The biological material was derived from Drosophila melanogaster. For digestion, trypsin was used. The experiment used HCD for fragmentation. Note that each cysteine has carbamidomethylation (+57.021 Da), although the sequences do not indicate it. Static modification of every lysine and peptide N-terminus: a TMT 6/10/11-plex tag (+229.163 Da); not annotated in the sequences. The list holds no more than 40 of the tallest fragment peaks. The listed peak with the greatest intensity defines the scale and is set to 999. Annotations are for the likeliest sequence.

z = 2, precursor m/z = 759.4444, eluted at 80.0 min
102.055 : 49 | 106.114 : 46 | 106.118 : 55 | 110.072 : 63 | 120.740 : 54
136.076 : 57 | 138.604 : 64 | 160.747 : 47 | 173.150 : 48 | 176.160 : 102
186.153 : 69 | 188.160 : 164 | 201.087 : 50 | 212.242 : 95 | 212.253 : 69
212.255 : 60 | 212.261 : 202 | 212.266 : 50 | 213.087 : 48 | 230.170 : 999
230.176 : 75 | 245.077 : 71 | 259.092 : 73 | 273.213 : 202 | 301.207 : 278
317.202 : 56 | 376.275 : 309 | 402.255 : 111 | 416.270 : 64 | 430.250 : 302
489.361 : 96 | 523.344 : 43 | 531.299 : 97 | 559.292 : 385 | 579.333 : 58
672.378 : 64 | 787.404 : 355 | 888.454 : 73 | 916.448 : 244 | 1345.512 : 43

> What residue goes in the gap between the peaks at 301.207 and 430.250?
Spacing 129.043 -> glutamate (E), residue mass 129.043.

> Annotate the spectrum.
| m/z | ion |
|---|---|
| 376.275 | y1 +K |
| 489.361 | y2 +I |
| 301.207 | b1 +A |
| 430.250 | b2 +E |
| 559.292 | b3 +E |
| 672.378 | b4 +I |
| 787.404 | b5 +D |
| 916.448 | b6 +E |
| 273.213 | a1 |
| 402.255 | a2 |
| 531.299 | a3 |
| 888.454 | a6 |
| 245.077 | int(DE) |
| 259.092 | int(EE) |
| 102.055 | E immonium |
| 230.170 | cleaved tag |

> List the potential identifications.
AEEIDELIK (0.99)

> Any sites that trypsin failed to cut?
Missed cleavages: none.

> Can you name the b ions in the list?
b1, b2, b3, b4, b5 and b6.

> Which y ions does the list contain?
y1 and y2.